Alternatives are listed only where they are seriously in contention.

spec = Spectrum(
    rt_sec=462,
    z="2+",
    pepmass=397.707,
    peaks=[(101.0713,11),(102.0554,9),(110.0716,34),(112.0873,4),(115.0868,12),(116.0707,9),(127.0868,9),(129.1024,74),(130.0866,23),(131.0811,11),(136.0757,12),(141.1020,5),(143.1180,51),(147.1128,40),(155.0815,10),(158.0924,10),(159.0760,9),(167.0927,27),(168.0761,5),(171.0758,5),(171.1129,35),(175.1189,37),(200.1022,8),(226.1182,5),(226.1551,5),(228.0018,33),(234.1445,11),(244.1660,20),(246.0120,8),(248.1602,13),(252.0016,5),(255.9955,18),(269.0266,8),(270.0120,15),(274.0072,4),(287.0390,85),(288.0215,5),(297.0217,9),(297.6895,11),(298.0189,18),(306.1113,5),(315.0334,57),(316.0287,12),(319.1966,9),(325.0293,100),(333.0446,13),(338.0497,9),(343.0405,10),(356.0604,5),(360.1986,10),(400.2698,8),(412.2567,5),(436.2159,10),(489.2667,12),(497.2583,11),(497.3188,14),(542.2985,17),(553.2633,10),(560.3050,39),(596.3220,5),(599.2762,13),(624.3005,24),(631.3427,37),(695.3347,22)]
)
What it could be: {"VAASM(ox)ATK": "99%"}
Calculated monoisotopic mass: 793.4004 Da
Intensity explained: 33%
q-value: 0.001
Order taken from the database: S4-M5
Annotation: y1-18 = 129.10, a2 = 143.12, y1 = 147.11, y6-64 = 560.31, y7-64 = 631.34, b2 = 171.11, y6 = 624.30, y1-17 = 130.09, y7 = 695.33, y2 = 248.16, y5-64 = 489.27, y5 = 553.26, y3 = 319.20

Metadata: Proteins were proteolysed with trypsin. Instrument: Q Exactive HF; fragmentation: HCD.